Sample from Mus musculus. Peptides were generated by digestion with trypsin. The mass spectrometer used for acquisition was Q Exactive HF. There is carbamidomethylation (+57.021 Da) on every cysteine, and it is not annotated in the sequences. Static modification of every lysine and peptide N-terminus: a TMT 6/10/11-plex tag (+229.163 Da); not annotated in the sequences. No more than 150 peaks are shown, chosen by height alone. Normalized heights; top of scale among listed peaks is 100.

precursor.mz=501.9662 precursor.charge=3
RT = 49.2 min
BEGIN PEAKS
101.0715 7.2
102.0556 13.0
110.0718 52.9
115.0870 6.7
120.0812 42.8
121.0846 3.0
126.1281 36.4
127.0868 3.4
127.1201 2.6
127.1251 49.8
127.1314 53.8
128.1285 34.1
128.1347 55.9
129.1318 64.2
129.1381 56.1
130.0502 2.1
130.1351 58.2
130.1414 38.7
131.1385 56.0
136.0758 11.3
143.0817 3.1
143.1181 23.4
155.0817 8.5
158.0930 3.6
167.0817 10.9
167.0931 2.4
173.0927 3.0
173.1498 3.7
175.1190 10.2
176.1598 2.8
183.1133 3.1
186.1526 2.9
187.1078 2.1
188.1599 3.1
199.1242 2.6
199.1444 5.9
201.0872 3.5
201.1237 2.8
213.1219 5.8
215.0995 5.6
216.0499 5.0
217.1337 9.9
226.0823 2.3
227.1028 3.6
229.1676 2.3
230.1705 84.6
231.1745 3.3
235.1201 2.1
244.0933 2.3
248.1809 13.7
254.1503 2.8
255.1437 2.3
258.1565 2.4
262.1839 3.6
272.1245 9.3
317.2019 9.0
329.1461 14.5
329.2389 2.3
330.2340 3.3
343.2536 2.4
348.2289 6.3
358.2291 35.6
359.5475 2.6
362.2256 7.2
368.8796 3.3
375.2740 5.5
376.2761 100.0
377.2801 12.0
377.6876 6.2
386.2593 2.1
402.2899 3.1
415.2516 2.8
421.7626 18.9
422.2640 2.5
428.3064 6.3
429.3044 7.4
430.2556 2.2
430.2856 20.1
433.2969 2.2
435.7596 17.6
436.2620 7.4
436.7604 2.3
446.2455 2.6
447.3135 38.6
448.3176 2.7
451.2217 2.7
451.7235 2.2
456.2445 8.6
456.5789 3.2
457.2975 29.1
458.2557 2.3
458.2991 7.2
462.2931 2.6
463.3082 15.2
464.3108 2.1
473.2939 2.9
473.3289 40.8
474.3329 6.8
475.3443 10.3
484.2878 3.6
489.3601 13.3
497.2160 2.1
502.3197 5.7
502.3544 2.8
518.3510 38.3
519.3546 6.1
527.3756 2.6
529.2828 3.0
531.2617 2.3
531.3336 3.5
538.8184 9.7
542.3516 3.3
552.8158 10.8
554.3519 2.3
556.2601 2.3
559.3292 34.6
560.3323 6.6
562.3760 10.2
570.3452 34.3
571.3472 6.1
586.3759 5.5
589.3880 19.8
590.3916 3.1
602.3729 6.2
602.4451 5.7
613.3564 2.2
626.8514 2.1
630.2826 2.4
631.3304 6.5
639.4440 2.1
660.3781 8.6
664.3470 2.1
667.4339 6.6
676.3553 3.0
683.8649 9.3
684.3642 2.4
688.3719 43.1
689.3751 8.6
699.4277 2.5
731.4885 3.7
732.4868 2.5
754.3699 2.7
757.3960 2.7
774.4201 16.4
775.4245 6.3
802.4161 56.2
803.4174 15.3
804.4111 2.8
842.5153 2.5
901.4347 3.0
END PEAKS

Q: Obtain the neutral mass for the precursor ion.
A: The neutral mass is 1502.877 Da, from (m/z − 1.00728) × 3.

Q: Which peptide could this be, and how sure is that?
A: SLEENLAAAK, confident, 99%

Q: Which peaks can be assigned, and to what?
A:
102.0556 → imm. E
126.1281 → reporter ion
127.1201 → reporter ion
127.1251 → reporter ion
127.1314 → reporter ion
128.1285 → reporter ion
128.1347 → reporter ion
129.1318 → reporter ion
129.1381 → reporter ion
130.1351 → reporter ion
130.1414 → reporter ion
131.1385 → reporter ion
230.1705 → whole tag
231.1745 → whole tag isotope
317.2019 → b1
376.2761 → y1
377.2801 → y1 isotope
402.2899 → a2
429.3044 → y2-H2O
430.2856 → b2
447.3135 → y2
448.3176 → y2 isotope
518.3510 → y3
519.3546 → y3 isotope
531.3336 → a3
559.3292 → b3
560.3323 → b3 isotope
589.3880 → y4
590.3916 → y4 isotope
660.3781 → a4
688.3719 → b4
689.3751 → b4 isotope
774.4201 → a5
775.4245 → a5 isotope
802.4161 → b5
803.4174 → b5 isotope

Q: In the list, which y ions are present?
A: y1, y2, y3 and y4.

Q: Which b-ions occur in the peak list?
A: b1, b2, b3, b4 and b5.

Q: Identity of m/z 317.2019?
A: At m/z 317.2019 the ion is b1, which denotes the first residue (S), charge 1+.